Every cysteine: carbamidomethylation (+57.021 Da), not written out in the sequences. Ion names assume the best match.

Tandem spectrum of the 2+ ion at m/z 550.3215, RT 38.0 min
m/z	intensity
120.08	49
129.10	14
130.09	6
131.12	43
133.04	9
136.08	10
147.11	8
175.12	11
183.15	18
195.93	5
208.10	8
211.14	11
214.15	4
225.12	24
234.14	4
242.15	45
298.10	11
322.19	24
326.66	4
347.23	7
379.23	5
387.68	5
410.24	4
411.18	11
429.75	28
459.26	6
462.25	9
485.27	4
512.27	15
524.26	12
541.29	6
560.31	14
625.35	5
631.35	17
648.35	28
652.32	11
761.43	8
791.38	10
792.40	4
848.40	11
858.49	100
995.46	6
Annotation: 129.10 (y_1-H2O) | 130.09 (y_1-NH3) | 147.11 (y_1) | 183.15 (PI-CO internal) | 211.14 (PI internal) | 214.15 (a_2) | 225.12 (b_2-NH3) | 234.14 (y_2) | 242.15 (b_2) | 347.23 (y_3) | 429.75 (y_8++) | 462.25 (y_4) | 512.27 (PISVD internal) | 625.35 (PISVDL internal) | 648.35 (y_6) | 761.43 (y_7) | 858.49 (y_8)
Possible identities:
- LQPISVDLSK: 99%
PTMs: none | Chemical formula: C49H86N12O16 | Calculated mass: 1098.6285 Da | Matched intensity: 53% | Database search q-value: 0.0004 | Protein's organism: Caenorhabditis elegans

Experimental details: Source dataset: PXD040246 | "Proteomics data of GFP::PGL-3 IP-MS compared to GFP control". This one is from Caenorhabditis elegans. Experimental condition: material: embryos; treatment: heat stress (26 °C); extract: GFP-Trap immunoprecipitation. The proteins had been digested by trypsin. Measured on Orbitrap Exploris 480 (HCD).